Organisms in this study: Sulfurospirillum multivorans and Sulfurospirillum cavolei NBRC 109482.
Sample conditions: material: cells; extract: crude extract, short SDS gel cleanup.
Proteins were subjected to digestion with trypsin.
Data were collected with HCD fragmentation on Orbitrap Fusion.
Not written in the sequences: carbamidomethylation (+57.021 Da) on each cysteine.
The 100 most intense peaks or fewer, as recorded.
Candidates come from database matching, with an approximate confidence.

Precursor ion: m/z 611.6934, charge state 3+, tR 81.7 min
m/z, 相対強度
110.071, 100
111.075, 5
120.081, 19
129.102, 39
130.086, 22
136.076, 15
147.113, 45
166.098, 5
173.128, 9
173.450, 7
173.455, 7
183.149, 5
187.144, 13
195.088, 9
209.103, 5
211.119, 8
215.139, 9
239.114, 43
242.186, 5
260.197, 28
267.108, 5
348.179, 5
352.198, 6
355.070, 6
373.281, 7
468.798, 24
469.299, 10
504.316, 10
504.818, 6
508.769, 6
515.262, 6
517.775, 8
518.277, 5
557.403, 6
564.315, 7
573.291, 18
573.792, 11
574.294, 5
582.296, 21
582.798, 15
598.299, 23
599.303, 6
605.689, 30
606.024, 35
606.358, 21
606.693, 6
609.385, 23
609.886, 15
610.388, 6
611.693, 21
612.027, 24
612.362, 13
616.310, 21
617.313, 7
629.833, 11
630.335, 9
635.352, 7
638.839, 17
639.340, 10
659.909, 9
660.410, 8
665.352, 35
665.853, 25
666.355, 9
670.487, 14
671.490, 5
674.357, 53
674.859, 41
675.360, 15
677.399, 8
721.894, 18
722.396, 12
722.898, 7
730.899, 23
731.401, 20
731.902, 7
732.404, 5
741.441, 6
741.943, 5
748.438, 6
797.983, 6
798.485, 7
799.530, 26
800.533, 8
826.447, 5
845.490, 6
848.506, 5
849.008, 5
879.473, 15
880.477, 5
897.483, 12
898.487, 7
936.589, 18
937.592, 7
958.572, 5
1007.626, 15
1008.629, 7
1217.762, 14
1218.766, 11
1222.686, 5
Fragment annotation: immonium H (110.07), immonium H isotope (111.08), y1-H2O (129.10), y1-NH3 (130.09), immonium Y (136.08), y1 (147.11), y3(2+) (187.14), internal AH (209.10), a2 (211.12), internal TI (215.14), b2 (239.11), y2-H2O (242.19), y2 (260.20), internal HE (267.11), b6-H2O(2+) (348.18), b3 (352.20), y3 (373.28), y8(2+) (468.80), y8(2+) isotope (469.30), y9(2+) (504.32), y9(2+) isotope (504.82), b9-H2O(2+) (508.77), b4 (515.26), b9(2+) (517.78), b9(2+) isotope (518.28), y5 (557.40), b10-H2O(2+) (573.29), b10-H2O(2+) isotope (573.79), b10-H2O(2+) 2nd isotope (574.29), b10(2+) (582.30), b10(2+) isotope (582.80), b5-H2O (598.30), b5-H2O isotope (599.30), parent-H2O(3+) (605.69), parent-H2O(3+) isotope (606.02), parent-H2O(3+) 2nd isotope (606.36), parent-H2O(3+) 3rd isotope (606.69), y11(2+) (609.39), y11(2+) isotope (609.89), y11(2+) 2nd isotope (610.39), parent(3+) (611.69), parent(3+) isotope (612.03), parent(3+) 2nd isotope (612.36), b5 (616.31), b5 isotope (617.31), b11-H2O(2+) (629.83), b11-H2O(2+) isotope (630.34), b11(2+) (638.84), b11(2+) isotope (639.34), y12(2+) (659.91), y12(2+) isotope (660.41), b12-H2O(2+) (665.35), b12-H2O(2+) isotope (665.85), b12-H2O(2+) 2nd isotope (666.36), y6 (670.49), y6 isotope (671.49), b12(2+) (674.36), b12(2+) isotope (674.86), b12(2+) 2nd isotope (675.36), b13-H2O(2+) (721.89), b13-H2O(2+) isotope (722.40), b13-H2O(2+) 2nd isotope (722.90), b13(2+) (730.90), b13(2+) isotope (731.40), b13(2+) 2nd isotope (731.90), b13(2+) 3rd isotope (732.40), y13(2+) (741.44), y13(2+) isotope (741.94), y14(2+) (797.98), y14(2+) isotope (798.49), y7 (799.53), y7 isotope (800.53), b7 (826.45), y15(2+) (848.51), y15(2+) isotope (849.01), b8-H2O (879.47), b8-H2O isotope (880.48), b8 (897.48), b8 isotope (898.49), y8 (936.59), y8 isotope (937.59), y9 (1007.63), y9 isotope (1008.63), y11 (1217.76), y11 isotope (1218.77)
Peptide: HTIYTPIAHEIALILK
Match probability: 99%
Mods: none | Formula: C87H141N21O22 | Calculated monoisotopic mass: 1832.0560 Da | Mass error: +1.3 ppm | Neutral mass: 1832.058 Da